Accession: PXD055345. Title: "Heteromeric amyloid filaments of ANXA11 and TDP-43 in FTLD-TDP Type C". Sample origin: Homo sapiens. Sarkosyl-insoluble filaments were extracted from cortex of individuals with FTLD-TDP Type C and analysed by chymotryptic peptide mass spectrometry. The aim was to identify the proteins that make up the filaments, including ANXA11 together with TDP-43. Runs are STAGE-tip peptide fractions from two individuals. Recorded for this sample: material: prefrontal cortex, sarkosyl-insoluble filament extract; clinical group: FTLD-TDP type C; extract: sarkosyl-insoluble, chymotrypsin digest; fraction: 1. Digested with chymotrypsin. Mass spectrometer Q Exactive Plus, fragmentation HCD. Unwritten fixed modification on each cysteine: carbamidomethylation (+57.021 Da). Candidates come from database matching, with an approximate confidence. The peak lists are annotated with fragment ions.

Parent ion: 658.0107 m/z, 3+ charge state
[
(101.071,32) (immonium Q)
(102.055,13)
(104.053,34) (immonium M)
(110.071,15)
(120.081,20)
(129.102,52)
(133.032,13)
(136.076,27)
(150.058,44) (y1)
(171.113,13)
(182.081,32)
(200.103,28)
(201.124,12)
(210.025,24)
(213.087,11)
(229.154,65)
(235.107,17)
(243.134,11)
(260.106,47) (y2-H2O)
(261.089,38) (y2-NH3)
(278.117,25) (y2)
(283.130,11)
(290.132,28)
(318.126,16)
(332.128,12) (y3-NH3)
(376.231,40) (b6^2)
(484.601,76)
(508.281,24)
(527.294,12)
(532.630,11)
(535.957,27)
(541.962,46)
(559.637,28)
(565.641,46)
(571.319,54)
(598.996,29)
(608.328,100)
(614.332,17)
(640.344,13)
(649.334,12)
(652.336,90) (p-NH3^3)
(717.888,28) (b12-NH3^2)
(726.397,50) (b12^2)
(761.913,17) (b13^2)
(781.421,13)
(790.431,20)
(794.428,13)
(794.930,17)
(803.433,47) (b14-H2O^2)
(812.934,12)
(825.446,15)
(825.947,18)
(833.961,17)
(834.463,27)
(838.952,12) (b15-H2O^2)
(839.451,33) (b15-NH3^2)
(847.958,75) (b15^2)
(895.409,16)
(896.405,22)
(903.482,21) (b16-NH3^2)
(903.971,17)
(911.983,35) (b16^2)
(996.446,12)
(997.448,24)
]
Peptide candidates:
- LRLRPDRVAMQDATAQM, 0.90
Mods: none
Formula: C81H142N28O25S2
Error: -2.0 ppm
Bond coverage: 5 of 16